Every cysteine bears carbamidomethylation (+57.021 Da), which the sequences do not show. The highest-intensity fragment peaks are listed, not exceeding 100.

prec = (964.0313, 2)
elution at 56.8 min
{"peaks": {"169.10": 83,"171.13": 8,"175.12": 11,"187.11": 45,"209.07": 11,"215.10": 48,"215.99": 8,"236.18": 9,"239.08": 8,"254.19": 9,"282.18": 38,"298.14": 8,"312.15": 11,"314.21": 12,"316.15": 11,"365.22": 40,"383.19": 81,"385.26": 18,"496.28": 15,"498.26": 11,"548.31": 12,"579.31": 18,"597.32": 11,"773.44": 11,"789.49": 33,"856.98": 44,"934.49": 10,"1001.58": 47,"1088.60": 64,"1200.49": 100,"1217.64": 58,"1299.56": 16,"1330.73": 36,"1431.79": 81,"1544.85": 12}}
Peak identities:
- 169.10: internal PA
- 175.12: y1
- 187.11: a2
- 215.10: b2
- 282.18: internal PAI
- 312.15: b3
- 383.19: b4
- 385.26: y3
- 496.28: b5
- 548.31: y4
- 579.31: b6-H2O
- 597.32: b6
- 789.49: y6
- 856.98: y15++
- 1001.58: y8
- 1088.60: y9
- 1217.64: y10
- 1330.73: y11
- 1431.79: y12
- 1544.85: y13
Assignment: [+26.0157]-STPAITLESPDIKYPLR, probability 0.80 or none of these, probability 0.20
Measured neutral mass: 1926.048 Da

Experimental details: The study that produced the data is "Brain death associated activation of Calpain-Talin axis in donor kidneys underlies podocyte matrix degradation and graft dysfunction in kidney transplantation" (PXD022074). The sample was taken from Homo sapiens. Proteins were subjected to digestion with trypsin. The spectra were recorded on Q Exactive HF.